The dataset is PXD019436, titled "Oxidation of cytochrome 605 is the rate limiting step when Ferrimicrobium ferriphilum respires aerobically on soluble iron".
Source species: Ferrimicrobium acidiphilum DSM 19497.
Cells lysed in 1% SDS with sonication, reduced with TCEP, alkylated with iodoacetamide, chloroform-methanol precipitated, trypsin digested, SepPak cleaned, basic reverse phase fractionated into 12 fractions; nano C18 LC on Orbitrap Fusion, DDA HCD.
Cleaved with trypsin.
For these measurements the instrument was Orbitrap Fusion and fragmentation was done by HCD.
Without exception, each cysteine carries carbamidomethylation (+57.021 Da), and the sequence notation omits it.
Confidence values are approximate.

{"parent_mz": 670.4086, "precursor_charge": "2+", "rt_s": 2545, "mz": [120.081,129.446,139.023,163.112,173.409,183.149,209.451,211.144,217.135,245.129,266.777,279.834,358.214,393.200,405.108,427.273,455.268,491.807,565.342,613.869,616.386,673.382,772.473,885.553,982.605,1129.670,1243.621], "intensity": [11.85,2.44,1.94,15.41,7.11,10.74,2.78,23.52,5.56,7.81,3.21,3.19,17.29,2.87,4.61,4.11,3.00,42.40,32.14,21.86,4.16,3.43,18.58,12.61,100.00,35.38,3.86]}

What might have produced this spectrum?
LPFPIGVQLSIR
P(correct): 0.99

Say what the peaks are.
y9 at 982.605, y9++ at 491.807, y10 at 1129.670, y10++ at 565.342, b2 at 211.144, y11++ at 613.869, y7 at 772.473, b3 at 358.214, y8 at 885.553, imm. F at 120.081, a2 at 183.149, internal-PF at 245.129, internal-PF-CO at 217.135, y5 at 616.386, a4 at 427.273, b4 at 455.268

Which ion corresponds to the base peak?
At m/z 982.605 the ion is y9, which denotes the last 9 residues (PIGVQLSIR), charge 1+.

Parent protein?
Uncharacterized protein (FEAC_18150, A0A0D8FT46), residues 505 to 516.